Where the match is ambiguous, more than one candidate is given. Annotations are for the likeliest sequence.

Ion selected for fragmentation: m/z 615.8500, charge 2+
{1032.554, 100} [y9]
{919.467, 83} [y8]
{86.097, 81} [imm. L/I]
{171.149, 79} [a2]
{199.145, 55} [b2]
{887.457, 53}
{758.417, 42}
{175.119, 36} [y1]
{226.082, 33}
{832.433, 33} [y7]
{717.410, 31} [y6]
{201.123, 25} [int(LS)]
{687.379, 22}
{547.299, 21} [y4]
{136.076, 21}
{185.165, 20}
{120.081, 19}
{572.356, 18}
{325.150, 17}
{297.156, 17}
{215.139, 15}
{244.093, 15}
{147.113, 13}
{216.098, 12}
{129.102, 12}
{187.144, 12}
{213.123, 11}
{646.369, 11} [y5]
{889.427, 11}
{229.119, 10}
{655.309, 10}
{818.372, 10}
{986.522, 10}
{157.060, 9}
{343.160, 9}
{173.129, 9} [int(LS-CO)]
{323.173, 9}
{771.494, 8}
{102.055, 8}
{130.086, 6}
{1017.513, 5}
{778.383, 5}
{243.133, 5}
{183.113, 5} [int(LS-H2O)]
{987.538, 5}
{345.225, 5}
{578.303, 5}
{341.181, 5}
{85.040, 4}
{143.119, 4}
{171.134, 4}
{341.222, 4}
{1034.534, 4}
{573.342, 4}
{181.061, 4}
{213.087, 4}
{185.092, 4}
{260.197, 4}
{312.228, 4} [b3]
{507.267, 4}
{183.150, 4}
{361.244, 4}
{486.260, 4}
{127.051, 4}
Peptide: VVLSDAVC(+57.02)LVR
Reliability: high
Modifications: carbamidomethylation on C8; Error: +4.3 ppm; Bond coverage: 7 of 10; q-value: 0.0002; Protein match: Linoleate diol synthase (SMACR_09193, A0A8S9A3N1); Precursor neutral mass: 1229.685 Da

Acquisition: Species sampled: Sordaria macrospora. Recorded for this sample: material: mycelium; medium: biomalt maize medium (BMM), liquid; time: 3 days growth; extract: anti-TagRFP-T pulldown, in-gel tryptic digest. Peptides were generated by digestion with trypsin. Data were collected on Q Exactive HF. Fragment m/z values are singly charged equivalents where a charge could be assigned, and as recorded otherwise.